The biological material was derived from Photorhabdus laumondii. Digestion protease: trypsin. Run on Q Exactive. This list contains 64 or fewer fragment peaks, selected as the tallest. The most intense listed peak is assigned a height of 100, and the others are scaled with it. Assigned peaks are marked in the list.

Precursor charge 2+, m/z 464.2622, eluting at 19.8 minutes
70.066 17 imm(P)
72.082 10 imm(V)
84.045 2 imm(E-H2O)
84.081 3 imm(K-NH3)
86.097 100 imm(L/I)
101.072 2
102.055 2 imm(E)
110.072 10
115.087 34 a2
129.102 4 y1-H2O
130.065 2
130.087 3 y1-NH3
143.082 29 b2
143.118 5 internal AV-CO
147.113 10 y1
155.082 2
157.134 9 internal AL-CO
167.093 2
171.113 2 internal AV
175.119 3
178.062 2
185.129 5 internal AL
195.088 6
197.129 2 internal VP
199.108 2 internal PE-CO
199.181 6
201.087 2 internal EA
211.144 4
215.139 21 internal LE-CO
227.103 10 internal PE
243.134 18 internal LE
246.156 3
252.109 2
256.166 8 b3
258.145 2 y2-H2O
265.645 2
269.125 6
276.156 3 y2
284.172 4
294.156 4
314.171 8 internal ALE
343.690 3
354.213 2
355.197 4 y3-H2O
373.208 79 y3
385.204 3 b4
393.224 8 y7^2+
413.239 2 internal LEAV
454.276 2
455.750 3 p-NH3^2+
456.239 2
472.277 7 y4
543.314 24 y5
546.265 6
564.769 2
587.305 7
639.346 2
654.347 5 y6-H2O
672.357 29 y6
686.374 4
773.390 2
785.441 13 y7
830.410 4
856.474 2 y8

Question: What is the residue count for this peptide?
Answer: Residue count: 9.

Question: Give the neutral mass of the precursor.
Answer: 926.510 Da, where the mass equals 2 times (m/z − 1.00728).

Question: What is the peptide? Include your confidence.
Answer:
  AALEAVPEK [very high]

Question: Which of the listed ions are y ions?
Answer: y1, y2, y3, y4, y5, y6, y7 and y8.

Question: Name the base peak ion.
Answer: Ion imm(L/I) is the peak at m/z 86.097: the immonium ion of leucine or isoleucine.